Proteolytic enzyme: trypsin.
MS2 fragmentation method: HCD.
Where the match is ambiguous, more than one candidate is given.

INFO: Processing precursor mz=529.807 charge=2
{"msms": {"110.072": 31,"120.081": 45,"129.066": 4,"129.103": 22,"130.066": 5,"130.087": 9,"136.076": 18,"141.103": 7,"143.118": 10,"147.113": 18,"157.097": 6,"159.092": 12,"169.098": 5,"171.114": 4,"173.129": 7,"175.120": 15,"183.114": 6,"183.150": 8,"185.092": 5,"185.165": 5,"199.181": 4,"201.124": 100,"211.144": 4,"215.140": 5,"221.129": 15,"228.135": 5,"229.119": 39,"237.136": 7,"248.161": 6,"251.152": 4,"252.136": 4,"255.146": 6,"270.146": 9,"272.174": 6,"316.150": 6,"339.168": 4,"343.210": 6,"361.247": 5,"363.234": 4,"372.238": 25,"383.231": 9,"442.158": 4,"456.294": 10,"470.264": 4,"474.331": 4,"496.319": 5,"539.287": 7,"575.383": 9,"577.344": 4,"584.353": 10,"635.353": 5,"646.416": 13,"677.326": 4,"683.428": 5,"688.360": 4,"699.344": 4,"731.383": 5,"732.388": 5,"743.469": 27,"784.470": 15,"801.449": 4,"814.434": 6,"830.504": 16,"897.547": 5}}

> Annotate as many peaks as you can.
147.11	y(1) +K
248.16	y(2) +T
361.25	y(3) +L
474.33	y(4) +L
575.38	y(5) +T
646.42	y(6) +A
743.47	y(7) +P
372.24	y(7) 2+
830.50	y(8) +S
229.12	b(2) +DL
316.15	b(3) +S
129.10	y(1)-H2O
130.09	y(1)-NH3
363.23	y(7)-H2O 2+
201.12	a(2)
141.10	int. PA-CO
157.10	int. SP-CO
169.10	int. PA
185.09	int. SP
215.14	int. TL
252.14	int. PAT-H2O
270.15	int. PAT
383.23	int. PATL
496.32	int. PATLL

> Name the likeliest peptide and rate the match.
DLSPATLLTK
Estimated confidence: almost certain, 99%

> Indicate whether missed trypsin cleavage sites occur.
No, none.

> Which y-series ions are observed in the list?
y1, y2, y3, y4, y5, y6, y7 and y8.

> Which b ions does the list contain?
b2 and b3.